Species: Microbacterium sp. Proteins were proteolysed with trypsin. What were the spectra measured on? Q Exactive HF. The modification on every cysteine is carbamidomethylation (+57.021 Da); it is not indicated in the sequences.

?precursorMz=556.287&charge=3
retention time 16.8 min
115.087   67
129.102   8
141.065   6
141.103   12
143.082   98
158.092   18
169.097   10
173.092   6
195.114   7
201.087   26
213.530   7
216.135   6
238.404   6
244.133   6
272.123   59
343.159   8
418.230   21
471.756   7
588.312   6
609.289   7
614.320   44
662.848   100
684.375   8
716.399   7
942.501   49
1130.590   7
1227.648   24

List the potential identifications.
AAEAPPSTPEKGTGPTR
Reliability: very high, 99%

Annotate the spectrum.
y(13)^2+ at 662.848; b(2) at 143.082; a(2) at 115.087; b(3) at 272.123; y(9) at 942.501; y(12)^2+ at 614.320; AE internal at 201.087; y(12) at 1227.648; y(1)-NH3 at 158.092; AP-CO internal at 141.103; AP internal at 169.097; b(4) at 343.159; PPSTPE internal at 609.289; y(11) at 1130.590; PP internal at 195.114; y(7) at 716.399; y(9)^2+ at 471.756; y(6) at 588.312; a(3) at 244.133; AE-CO internal at 173.092

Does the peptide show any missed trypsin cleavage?
Cleavage did not occur after K11; the total is 1.